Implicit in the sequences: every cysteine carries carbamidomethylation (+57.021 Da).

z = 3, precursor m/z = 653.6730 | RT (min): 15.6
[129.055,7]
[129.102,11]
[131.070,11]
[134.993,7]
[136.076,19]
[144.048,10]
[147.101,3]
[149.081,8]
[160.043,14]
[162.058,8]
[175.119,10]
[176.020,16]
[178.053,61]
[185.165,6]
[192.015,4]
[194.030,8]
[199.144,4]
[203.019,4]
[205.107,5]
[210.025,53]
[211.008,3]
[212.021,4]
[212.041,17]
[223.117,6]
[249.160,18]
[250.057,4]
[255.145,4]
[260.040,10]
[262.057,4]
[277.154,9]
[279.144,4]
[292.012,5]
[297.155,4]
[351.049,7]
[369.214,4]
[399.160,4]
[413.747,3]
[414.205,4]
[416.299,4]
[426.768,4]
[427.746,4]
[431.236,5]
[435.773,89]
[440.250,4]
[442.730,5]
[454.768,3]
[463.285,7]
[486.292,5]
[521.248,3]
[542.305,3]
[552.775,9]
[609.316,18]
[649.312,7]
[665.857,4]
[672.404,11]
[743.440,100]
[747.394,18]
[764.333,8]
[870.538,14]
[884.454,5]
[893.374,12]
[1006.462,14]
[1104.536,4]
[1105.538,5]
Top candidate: RQEKIQAVLEDQSQMR, probability 0.90
Mods: none
Formula: C80H139N27O28S
Calculated monoisotopic mass: 1958.0004 Da
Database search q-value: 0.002
Protein: Telomerase-binding protein EST1A (Smg6, P61406)
Protein positions: 1221-1236
Neutral mass: 1957.997 Da
Stretches of unproven order: R1-E3, I5-A7, S13-M15
Ion assignments:
mz,ion
175.12,y(1)
414.21,b(3)
427.75,b(7)^2+
521.25,y(4)
542.31,b(4)
649.31,y(5)
764.33,y(6)
884.45,b(15)-17^2+
893.37,y(7)
1006.46,y(8)
1105.54,y(9)

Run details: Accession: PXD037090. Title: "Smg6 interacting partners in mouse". Material from Mus musculus was analysed. Sample details: material: testis lysate; treatment: immunoprecipitation with anti-SMG6. Enzyme used for proteolysis: trypsin. The spectra come from LTQ Orbitrap Elite, and fragmentation was by HCD.